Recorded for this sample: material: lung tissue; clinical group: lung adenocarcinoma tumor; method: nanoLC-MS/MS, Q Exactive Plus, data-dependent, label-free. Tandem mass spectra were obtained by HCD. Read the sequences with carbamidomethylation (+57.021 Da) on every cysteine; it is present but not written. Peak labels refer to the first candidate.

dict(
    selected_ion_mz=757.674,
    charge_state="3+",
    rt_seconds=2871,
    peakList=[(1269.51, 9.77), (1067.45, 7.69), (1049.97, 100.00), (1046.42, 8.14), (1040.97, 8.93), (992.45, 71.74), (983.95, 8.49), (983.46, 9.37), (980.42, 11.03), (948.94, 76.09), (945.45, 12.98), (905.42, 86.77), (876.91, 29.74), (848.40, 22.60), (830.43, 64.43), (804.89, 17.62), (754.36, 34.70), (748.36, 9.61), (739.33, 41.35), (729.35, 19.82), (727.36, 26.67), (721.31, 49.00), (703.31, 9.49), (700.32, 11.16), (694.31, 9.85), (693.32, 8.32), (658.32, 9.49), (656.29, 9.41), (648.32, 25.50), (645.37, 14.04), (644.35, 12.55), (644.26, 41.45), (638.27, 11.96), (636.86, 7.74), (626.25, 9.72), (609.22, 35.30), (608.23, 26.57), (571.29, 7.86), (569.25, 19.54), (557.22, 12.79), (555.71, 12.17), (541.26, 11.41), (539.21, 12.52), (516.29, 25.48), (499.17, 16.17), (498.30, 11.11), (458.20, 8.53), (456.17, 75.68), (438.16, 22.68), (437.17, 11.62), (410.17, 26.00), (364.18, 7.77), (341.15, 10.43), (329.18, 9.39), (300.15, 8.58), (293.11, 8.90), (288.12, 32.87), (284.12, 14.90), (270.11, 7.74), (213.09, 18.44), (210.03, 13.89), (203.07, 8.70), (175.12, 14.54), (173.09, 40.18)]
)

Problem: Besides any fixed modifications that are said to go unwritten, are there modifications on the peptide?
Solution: None.

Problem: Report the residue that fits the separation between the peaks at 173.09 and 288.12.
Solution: Observed difference: 115.03. Matching residue: aspartate (D). Residue mass: 115.03.

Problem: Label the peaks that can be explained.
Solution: y_1 +R at 175.12, y_4 +PPF at 516.29, y_6 +GA at 644.35, y_7 +W at 830.43, y_8 +D at 945.45, y_11^2 +RGH at 648.32, y_13^2 +PD at 754.36, y_14^2 +T at 804.89, y_15^2 +S at 848.40, y_16^2 +G at 876.91, y_17^2 +G at 905.42, y_18^2 +S at 948.94, y_19^2 +S at 992.45, y_20^2 +D at 1049.97, b_2 +TA at 173.09, b_3 +D at 288.12, y_19-NH3^2 at 983.95, y_20-H2O^2 at 1040.97, b_3-H2O at 270.11, internal DS at 203.07, internal PD at 213.09

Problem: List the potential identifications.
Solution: TADSSGGSTPDRGHDWGAPPFR [confident]

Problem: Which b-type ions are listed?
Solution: b2 and b3.